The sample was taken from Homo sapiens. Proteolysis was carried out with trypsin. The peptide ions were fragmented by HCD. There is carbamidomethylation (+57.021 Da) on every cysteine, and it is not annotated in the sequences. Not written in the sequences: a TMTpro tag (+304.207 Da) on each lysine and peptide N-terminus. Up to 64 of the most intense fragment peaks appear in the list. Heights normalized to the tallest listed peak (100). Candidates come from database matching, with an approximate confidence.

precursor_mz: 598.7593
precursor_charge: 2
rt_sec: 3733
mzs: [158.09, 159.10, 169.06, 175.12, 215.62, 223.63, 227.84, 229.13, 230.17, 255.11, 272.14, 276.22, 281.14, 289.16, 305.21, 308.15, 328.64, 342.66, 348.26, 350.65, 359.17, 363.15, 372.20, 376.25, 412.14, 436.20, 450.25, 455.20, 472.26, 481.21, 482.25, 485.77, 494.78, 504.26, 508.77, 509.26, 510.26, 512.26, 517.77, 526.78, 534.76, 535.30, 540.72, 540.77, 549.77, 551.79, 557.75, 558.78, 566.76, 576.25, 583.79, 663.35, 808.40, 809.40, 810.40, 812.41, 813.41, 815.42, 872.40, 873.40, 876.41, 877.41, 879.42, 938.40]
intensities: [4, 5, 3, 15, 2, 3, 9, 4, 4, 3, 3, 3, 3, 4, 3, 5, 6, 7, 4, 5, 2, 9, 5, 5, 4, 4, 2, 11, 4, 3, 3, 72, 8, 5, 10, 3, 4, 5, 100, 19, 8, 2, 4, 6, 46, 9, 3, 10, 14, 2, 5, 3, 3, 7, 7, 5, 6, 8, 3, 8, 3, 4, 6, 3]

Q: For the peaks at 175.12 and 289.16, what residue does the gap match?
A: gap=114.04; residue=asparagine (N); residue mass=114.04

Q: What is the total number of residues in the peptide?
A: A total of 7 residues.

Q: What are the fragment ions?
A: 158.09 [y1-NH3] | 175.12 [y1] | 272.14 [y2-NH3] | 289.16 [y2] | 305.21 [tag ion] | 348.26 [a1] | 372.20 [y3-CH4SO] | 376.25 [b1] | 436.20 [y3] | 549.77 [precursor-H3PO4^2] | 566.76 [precursor-CH4SO^2] | 576.25 [y5-H3PO4] | 663.35 [b4-H3PO4]

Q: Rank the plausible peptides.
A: AM(ox)GT(ph)M(ox)NR
Probability: 99%